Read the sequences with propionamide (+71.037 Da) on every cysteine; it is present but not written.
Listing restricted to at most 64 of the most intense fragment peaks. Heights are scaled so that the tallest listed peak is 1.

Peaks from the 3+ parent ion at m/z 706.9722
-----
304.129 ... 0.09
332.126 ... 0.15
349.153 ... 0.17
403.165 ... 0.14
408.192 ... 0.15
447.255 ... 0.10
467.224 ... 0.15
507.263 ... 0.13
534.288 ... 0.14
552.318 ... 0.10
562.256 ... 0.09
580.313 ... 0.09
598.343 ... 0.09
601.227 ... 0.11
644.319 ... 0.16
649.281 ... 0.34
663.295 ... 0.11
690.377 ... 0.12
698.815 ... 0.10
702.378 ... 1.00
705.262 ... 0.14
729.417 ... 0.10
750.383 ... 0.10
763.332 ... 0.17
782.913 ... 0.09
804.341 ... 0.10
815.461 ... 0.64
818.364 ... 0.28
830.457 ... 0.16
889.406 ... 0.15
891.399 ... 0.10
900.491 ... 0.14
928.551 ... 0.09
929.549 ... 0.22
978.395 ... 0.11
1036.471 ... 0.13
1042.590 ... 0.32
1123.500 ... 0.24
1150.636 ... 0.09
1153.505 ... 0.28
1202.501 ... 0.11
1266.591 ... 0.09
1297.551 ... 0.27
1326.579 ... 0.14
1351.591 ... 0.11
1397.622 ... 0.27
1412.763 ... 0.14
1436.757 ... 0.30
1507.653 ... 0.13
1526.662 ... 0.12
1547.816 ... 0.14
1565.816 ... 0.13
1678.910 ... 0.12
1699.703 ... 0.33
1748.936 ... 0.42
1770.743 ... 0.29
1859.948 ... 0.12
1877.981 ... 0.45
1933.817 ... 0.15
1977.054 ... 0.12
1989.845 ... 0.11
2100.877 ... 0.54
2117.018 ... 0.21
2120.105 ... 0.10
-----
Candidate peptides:
1. QGYACEVCSFACHVSCK: 99%
Modified residues: only the fixed ones
Theoretical neutral mass: 2117.8791 Da
Precursor mass error: +7.4 ppm
Matched intensity: 33%
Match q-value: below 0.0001
Source protein: Serine/threonine-protein kinase MRCK beta (CDC42BPB, Q9Y5S2)
Species: Homo sapiens
Order not fixed by the main ion series: Q1-G2, S15-K17
What each peak is:
- 304.129: y(2)-NH3
- 332.126: b(3)-NH3
- 349.153: b(3)
- 403.165: b(4)-NH3
- 408.192: y(3)
- 507.263: y(4)
- 562.256: y(9)++
- 644.319: y(5)
- 649.281: y(10)++
- 698.815: y(11)++
- 705.262: b(6)-H2O
- 763.332: y(12)++
- 804.341: b(7)-H2O
- 818.364: y(6)
- 889.406: y(7)
- 978.395: b(8)-H2O
- 1036.471: y(8)
- 1123.500: y(9)
- 1297.551: y(10)
- 1507.653: y(12)-H2O
- 1699.703: y(13)
- 1770.743: y(14)
- 1933.817: y(15)

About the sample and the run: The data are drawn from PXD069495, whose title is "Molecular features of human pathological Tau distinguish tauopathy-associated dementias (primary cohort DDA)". The sample under study is from Homo sapiens. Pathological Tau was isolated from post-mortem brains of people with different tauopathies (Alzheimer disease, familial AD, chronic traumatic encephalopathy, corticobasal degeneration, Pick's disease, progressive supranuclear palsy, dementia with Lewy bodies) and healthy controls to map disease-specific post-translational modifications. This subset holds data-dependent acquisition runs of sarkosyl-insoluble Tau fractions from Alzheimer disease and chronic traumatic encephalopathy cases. The digestion used trypsin. The mass spectrometer used for acquisition was timsTOF Pro.